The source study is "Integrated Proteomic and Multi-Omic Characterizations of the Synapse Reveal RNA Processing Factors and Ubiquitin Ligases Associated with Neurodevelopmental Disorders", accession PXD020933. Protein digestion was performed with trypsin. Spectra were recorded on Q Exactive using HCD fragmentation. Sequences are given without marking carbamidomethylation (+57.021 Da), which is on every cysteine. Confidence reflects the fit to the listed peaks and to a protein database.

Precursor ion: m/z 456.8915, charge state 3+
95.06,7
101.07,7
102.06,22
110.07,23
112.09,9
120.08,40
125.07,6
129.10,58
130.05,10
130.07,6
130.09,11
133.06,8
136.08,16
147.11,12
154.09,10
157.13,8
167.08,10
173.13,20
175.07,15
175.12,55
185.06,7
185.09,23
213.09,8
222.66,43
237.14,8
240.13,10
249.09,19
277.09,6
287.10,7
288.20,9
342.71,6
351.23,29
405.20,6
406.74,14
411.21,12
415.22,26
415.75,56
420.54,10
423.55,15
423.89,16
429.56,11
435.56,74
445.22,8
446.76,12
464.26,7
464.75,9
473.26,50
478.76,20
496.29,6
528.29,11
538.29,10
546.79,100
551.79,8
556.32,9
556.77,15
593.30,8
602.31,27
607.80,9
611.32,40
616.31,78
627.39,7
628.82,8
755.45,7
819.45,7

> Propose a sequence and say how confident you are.
M(ox)EFDEKELRR
P(correct): 99%
Alternative assignments: none

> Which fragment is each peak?
102.06,imm. E
112.09,imm. R-NH3
120.08,imm. F
175.12,y1
213.09,b2-CH4SO
222.66,y3++
249.09,a2
277.09,b2
342.71,y5-NH3++
351.23,y5++
406.74,y6-H2O++
415.75,y6++
435.56,parent-CH4SO+++
464.26,y7-H2O++
464.75,y7-NH3++
473.26,y7++
538.29,y8-NH3++
546.79,y8++
556.32,y4-NH3
602.31,y9-H2O++
611.32,y9++

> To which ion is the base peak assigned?
For m/z 546.79, the assignment is y8++: the last 8 residues (FDEKELRR), charge 2+.

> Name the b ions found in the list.
b2.